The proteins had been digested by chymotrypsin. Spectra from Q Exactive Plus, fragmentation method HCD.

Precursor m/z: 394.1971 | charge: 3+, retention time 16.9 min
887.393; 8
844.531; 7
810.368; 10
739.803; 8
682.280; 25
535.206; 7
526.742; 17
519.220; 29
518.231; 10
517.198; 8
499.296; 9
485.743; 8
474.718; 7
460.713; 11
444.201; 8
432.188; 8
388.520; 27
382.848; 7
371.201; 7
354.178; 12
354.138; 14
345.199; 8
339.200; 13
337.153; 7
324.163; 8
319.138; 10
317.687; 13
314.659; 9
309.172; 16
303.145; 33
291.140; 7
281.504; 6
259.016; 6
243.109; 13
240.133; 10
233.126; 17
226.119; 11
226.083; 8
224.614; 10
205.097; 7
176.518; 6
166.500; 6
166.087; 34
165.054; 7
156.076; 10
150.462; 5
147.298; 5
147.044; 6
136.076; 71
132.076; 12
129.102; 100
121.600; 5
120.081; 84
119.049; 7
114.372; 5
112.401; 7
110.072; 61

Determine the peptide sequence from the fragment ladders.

At charge 3+, a precursor m/z of 394.1971 gives a neutral mass of 1179.569 Da.

Start at 19.018 (water plus a proton) and follow the y series from the C-terminus:
y1 166.087: +147.069 = F
y2 303.145: +137.058 = H
y3 432.188: +129.043 = E
y4 519.220: +87.032 = S
y5 682.280: +163.060 = Y
y6 810.368: +128.088 = K
Remainder from the last y ion to MH+: 370.21 = a stretch that the mass alone does not identify

b-ion ladder, read starting at the N-terminus, from a single proton (1.007):
b? 371.201: +370.194 = a stretch that the mass alone does not identify
b? 499.296: +128.095 = K

The steps fix [370.194]KYSEHF, where a mass stands for residues that they leave open.

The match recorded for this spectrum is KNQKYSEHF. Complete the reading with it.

370.194: KNQ, 370.196 by calculation
The peptide's calculated mass is 1179.567 Da.

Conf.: 0.99
Annotation: 166.087 [y1] | 303.145 [y2] | 432.188 [y3] | 519.220 [y4] | 682.280 [y5] | 810.368 [y6] | 526.742 [y8^2] | 371.201 [b3] | 499.296 [b4] | 460.713 [y7-18^2] | 518.231 [y8-17^2] | 226.119 [b2-17] | 354.178 [b3-17] | 388.520 [parent-17^3] | 243.109 [int. NQ] | 354.138 [int. SEH] | 110.072 [immonium H] | 120.081 [immonium F] | 136.076 [immonium Y]